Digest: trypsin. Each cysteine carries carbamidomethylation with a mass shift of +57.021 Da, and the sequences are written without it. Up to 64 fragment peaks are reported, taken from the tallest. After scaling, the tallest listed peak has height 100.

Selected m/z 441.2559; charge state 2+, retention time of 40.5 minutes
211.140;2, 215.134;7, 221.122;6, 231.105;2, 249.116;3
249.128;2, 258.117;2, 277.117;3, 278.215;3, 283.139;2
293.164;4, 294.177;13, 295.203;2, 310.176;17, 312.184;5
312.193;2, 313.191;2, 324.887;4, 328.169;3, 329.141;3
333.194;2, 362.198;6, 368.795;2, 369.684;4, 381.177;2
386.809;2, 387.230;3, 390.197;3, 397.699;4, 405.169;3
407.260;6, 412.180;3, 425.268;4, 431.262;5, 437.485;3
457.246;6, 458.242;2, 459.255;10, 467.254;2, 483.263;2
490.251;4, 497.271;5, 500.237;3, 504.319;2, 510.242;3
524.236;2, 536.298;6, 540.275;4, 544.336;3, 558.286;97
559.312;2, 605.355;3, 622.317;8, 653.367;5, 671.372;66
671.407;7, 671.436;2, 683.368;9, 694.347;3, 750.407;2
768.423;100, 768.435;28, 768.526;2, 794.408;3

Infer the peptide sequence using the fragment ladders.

The neutral mass calculated from the precursor m/z 441.2559 and charge 2+ is 880.497 Da.

Reading from the C-terminal end, the y series starts at water plus a proton (19.018):
y2 310.176: +291.158 = maybe K + Y; order not shown
y3 457.246: +147.070 = F
y4 558.286: +101.040 = T
y5 671.372: +113.086 = L/I
y6 768.435: +97.063 = P
Subtract the last y ion from the whole peptide (MH+): 113.07 = L/I

b ladder (N-terminus first), start = proton (1.007):
b2 211.140: +210.133 = maybe L/I + P; order not shown
b4 425.268: +214.128 = maybe L/I + T; order not shown
The last b ion falls 438.23 short of MH+ minus water, which corresponds to an open gap

Together the steps give LPLTF<gap 291.158>, with each open stretch written as its mass. I and L are not distinguished.

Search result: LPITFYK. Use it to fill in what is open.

The gap of 291.158 is YK, calculated 291.158.
Whole peptide: calculated 880.506 Da, measured 880.497.

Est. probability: 0.99
Peak assignments:
b2: 211.140
y2: 310.176
b4-H2O: 407.260
b4: 425.268
y3: 457.246
int. PITF: 459.255
y4-H2O: 540.275
y4: 558.286
int. PITFY: 622.317
y5-H2O: 653.367
y5: 671.372
y6-H2O: 750.407
y6: 768.435